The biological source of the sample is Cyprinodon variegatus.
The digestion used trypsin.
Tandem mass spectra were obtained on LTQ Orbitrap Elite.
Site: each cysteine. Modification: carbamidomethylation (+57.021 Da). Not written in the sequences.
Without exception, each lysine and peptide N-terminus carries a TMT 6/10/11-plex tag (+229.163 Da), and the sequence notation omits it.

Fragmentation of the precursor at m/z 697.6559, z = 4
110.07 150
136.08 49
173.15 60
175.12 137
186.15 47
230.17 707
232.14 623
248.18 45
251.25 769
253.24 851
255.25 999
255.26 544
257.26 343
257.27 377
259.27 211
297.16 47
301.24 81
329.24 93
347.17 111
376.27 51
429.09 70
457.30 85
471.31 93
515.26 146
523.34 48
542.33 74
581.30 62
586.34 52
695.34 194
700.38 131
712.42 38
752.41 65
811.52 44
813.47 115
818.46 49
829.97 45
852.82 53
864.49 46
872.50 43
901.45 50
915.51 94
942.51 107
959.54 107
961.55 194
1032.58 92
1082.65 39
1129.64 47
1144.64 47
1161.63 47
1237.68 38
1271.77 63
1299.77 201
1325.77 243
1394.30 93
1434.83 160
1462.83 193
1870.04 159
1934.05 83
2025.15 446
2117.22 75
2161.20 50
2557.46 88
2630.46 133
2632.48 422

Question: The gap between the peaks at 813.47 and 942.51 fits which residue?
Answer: For a gap of 129.04, the match is glutamate (E), with residue mass 129.04.

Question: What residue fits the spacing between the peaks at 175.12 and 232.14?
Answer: The difference is 57.02, which corresponds to glycine (G), residue mass 57.02.

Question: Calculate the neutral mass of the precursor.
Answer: In daltons, 2786.594, from (m/z − 1.00728) × 4.

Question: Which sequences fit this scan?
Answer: VQENLEKYPVTGVKPAN[Deamidated]GR
Est. probability: 0.99

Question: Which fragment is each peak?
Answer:
y1	175.12
y2	232.14
y3	347.17
y5	515.26
y11	1325.77
b1	329.24
b2	457.30
b3	586.34
b4	700.38
b5	813.47
b6	942.51
b7	1299.77
b8	1462.83
b10^2	829.97
b17^3	852.82
a1	301.24
a7	1271.77
a8	1434.83
precursor^2	1394.30
internal PVTGVK	811.52
immonium Y	136.08
cleaved tag	230.17

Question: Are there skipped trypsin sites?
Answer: Missed sites: 1, after K7.

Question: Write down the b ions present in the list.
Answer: b1, b2, b3, b4, b5, b6, b7, b8, b10 and b17.